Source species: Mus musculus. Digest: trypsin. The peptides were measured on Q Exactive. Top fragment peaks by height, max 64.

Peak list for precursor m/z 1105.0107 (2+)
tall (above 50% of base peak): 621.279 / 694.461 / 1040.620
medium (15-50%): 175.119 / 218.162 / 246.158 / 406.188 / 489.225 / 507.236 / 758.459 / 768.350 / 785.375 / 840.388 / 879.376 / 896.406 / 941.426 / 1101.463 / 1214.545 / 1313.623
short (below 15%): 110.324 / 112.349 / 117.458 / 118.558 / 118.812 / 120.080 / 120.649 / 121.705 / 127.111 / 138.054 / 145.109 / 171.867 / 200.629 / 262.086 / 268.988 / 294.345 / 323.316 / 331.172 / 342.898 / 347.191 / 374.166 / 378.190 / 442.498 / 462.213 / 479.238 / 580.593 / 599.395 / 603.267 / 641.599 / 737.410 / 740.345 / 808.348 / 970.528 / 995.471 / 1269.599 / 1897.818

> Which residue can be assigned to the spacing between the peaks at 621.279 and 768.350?
Delta = 147.071; match: phenylalanine (F) (residue mass 147.068).

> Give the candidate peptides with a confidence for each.
1. (itraq4)-TC(cam)TNFQVLC(cam)TGTSGFSER - 0.99

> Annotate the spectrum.
Imm-F = 120.080 | intact tag = 145.109 | y1 = 175.119 | a1 = 218.162 | b1 = 246.158 | internal-C(cam)T = 262.086 | y3-NH3 = 374.166 | a2 = 378.190 | b2 = 406.188 | y9-H2O 2+ = 462.213 | a3 = 479.238 | b3-H2O = 489.225 | b3 = 507.236 | b4-H2O = 603.267 | b4 = 621.279 | b5 = 768.350 | y8 = 840.388 | b6-NH3 = 879.376 | b6 = 896.406 | y9 = 941.426 | b7 = 995.471 | y10 = 1101.463 | y11 = 1214.545 | y12 = 1313.623